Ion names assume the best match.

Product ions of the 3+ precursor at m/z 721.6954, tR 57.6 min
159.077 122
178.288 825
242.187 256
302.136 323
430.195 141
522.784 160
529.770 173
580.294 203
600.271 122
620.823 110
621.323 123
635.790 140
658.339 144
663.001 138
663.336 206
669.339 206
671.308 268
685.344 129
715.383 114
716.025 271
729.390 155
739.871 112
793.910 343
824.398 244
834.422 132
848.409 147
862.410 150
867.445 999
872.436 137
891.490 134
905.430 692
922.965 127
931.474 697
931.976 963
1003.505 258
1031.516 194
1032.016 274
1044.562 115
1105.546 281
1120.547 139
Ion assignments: 685.344 is y5 | 848.409 is y6 | 905.430 is y7 | 1105.546 is y9 | 729.390 is y12++ | 793.910 is y13++ | 867.445 is y14++ | 931.474 is y15++ | 621.323 is y15+++ | 1031.516 is y17++ | 159.077 is b2 | 302.136 is b3 | 430.195 is b4 | 862.410 is b7 | 529.770 is b9++ | 580.294 is b10++ | 658.339 is b12++ | 739.871 is b13++ | 242.187 is y2-H2O | 922.965 is y15-NH3++ | 620.823 is b11-H2O++ | 716.025 is p-NH3+++ | 931.976 is y15++ iso1 | 1032.016 is y17++ iso1
Ranked matches:
  TGE[+14.0157]QFERPVTVGYMYMLK [90%]
Elemental formula: C98H151N23O28S2
Calculated monoisotopic mass: 2162.0540 Da
From protein: DNA-directed RNA polymerase subunit beta (rpoB, P0A8V4)
Residues: 1217-1234
Observed mass: 2162.064 Da
Order taken from the database: P8-V9, M14-K18

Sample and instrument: The sample comes from Escherichia coli. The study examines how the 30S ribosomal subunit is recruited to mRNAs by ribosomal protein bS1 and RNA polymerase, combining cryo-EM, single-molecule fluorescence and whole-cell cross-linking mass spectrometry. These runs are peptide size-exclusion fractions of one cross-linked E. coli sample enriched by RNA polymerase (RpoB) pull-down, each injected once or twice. Cleaved with trypsin. Mass spectrometer: Orbitrap Fusion Lumos. Fragmentation method: HCD.